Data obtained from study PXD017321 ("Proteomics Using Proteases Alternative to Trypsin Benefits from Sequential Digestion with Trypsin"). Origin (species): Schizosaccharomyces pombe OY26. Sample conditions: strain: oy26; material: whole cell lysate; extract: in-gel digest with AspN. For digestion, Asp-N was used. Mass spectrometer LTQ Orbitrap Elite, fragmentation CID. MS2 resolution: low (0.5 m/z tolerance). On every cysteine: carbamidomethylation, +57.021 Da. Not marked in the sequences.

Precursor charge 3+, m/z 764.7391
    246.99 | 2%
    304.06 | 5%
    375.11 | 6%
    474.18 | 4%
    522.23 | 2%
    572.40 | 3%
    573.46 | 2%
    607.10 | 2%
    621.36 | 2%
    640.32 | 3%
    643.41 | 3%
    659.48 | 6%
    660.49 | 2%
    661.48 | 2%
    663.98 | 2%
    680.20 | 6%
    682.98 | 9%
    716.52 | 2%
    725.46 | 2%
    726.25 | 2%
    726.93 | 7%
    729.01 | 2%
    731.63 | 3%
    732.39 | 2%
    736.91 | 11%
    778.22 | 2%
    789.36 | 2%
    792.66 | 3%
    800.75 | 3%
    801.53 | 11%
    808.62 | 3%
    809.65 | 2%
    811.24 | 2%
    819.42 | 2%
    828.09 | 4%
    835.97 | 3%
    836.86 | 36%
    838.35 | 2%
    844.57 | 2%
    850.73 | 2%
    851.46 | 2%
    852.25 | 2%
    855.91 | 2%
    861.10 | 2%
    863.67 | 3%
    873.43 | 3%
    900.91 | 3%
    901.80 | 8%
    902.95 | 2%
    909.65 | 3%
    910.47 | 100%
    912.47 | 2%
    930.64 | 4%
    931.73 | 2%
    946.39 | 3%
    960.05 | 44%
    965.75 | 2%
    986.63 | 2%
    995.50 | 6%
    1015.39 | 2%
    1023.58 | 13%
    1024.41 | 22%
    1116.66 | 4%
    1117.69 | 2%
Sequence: DMGAVFAEINKGEGITSGLRKV
Estimated probability: 99%
Mods: none
Monoisotopic mass: 2291.1944 Da
Matched intensity: 56%
Bonds covered: 11 of 21
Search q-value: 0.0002
Source protein: Adenylyl cyclase-associated protein (cap1, P36621)
Protein positions: 333-354
Species: Schizosaccharomyces pombe
Residues the ladder does not order: D1-M2, A7-E8, I9-K11, G12-E13, G14-T16, G18-R20, K21-V22
Labelled peaks:
304.06 → b3
375.11 → b4
474.18 → b5
572.40 → y5
659.48 → y6
660.49 → y6 13C
682.98 → y20^3 or b20^3
736.91 → y14^2
836.86 → y16^2
910.47 → y17^2
930.64 → y9
931.73 → y9 13C
1023.58 → y20^2
1024.41 → b20^2
1116.66 → y11
1117.69 → y11 13C